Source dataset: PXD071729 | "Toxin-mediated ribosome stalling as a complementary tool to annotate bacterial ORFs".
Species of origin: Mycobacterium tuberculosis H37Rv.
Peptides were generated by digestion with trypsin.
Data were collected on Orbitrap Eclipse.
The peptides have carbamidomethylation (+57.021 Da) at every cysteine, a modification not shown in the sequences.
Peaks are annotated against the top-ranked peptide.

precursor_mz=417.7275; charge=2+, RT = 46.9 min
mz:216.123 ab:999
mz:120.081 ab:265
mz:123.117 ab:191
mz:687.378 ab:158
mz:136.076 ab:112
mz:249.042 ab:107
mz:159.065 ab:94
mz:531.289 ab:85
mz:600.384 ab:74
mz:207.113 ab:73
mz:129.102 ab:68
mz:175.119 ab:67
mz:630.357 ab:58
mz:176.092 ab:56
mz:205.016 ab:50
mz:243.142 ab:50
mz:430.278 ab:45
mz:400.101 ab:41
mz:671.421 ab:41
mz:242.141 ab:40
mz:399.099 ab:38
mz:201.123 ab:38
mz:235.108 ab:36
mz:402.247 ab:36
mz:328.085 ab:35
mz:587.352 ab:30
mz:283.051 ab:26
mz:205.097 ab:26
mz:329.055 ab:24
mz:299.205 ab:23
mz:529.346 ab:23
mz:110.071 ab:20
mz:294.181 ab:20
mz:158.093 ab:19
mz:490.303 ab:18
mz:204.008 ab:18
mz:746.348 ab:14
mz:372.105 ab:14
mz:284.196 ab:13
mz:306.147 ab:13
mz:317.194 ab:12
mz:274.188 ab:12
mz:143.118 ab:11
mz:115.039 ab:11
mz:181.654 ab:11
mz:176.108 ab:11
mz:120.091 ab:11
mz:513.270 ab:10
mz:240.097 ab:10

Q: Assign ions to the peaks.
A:
120.081 → Imm-F
158.093 → y1-NH3
175.119 → y1
205.097 → b2
274.188 → y2
402.247 → y3
531.289 → y4
630.357 → y5
687.378 → y6

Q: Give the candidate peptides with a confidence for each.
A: FGVEQVR
Posterior probability: 99%
Alternative assignments: none close
Probably mixed in: YAAVLAAR/2 at m/z 417.75, with b2 235.108, b3 306.147, y3 317.194, y4 430.278, y5 529.346, y6 600.384, y7 671.421